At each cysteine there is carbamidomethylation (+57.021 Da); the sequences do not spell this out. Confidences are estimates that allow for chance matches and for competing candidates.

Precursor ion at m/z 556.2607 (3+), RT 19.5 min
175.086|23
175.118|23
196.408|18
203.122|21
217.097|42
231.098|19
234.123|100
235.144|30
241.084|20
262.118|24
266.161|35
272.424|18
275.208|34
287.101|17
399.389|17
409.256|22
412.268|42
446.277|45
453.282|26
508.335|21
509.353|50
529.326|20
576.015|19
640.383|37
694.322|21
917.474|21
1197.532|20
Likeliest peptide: NFEEETNYDIHKK, strong, 90%
Mods: none
Elemental formula: C73H107N19O26
Monoisotopic mass: 1665.7635 Da
Precursor error: -1.9 ppm
Intensity explained: 36%
Backbone bonds with an ion: 5 of 12
Neutral mass: 1665.760 Da
Order not fixed by the main ion series: N1-F2, E3-T6, N7-Y8, D9-I10
Fragment assignments:
175.086|23 [none]
175.118|23 [none]
196.408|18 [none]
203.122|21 [none]
217.097|42 [none]
231.098|19 [none]
234.123|100 [a2]
235.144|30 [none]
241.084|20 [none]
262.118|24 [b2]
266.161|35 [none]
272.424|18 [none]
275.208|34 [y2]
287.101|17 [none]
399.389|17 [none]
409.256|22 [none]
412.268|42 [y3]
446.277|45 [none]
453.282|26 [none]
508.335|21 [none]
509.353|50 [none]
529.326|20 [none]
576.015|19 [none]
640.383|37 [y5]
694.322|21 [y11-18^2]
917.474|21 [y7]
1197.532|20 [none]

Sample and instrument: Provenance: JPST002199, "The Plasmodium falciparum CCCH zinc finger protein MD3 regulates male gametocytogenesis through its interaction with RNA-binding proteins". Sample conditions: organism: Plasmodium falciparum. Peptides were generated by digestion with trypsin. Fragmentation was done with HCD.